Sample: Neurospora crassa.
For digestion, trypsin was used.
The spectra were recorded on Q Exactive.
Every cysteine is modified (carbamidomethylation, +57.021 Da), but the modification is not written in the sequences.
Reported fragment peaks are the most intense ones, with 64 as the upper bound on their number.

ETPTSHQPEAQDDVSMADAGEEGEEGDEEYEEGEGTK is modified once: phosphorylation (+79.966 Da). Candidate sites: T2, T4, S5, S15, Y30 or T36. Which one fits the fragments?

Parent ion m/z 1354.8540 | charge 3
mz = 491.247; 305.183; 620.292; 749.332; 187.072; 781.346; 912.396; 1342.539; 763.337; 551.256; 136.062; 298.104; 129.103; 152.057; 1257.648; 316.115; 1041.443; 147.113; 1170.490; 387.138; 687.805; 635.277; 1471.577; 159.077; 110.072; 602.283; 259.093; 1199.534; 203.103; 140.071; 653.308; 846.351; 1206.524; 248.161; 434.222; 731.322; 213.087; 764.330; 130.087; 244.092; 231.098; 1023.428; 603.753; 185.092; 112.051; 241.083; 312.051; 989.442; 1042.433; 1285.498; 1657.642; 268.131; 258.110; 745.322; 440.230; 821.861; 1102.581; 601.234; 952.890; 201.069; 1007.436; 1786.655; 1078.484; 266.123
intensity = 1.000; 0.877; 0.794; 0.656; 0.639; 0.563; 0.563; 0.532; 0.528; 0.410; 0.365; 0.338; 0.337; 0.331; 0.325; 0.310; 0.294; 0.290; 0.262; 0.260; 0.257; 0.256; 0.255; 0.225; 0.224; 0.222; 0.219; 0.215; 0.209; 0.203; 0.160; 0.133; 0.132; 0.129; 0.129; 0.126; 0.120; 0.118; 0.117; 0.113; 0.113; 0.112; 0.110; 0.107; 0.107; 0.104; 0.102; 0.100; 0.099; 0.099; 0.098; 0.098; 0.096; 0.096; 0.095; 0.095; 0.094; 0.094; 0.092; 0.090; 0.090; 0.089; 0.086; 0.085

The position is S15, as in ETPTSHQPEAQDDVS(+79.97)MADAGEEGEEGDEEYEEGEGTK. Judged by b7 at 781.346, b9 at 1007.436 and b11 at 1206.524, the fit is to S15 and not to S5. The site that agrees with b7 at 781.346, b9 at 1007.436 and b11 at 1206.524 is S15 and not T4. The evidence from b2 at 231.098, b7 at 781.346 and b11 at 1206.524 fits S15 and not T2.

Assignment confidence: confident
Interpreted peaks:
- 491.247: y5
- 305.183: y3
- 620.292: y6
- 749.332: y7
- 187.072: internal AD
- 781.346: b7
- 912.396: y8
- 1342.539: y12
- 763.337: b7-18
- 551.256: internal PTSHQ
- 298.104: internal GEE-18
- 129.103: y1-18
- 316.115: internal GEE
- 1041.443: y9
- 147.113: y1
- 1170.490: y10
- 635.277: b6-18
- 1471.577: y13
- 159.077: internal GT
- 110.072: Imm-H
- 602.283: y6-18
- 259.093: internal EE
- 203.103: a2
- 1206.524: b11
- 248.161: y2
- 434.222: y4
- 731.322: y7-18
- 213.087: b2-18
- 764.330: b7-17
- 130.087: y1-17
- 244.092: internal QD
- 231.098: b2
- 1023.428: y9-18
- 241.083: internal EE-18
- 989.442: b9-18
- 1285.498: y11
- 1657.642: y15
- 258.110: internal ADA
- 952.890: b17^2
- 1007.436: b9
- 1786.655: y16
- 1078.484: b10
- 266.123: internal HQ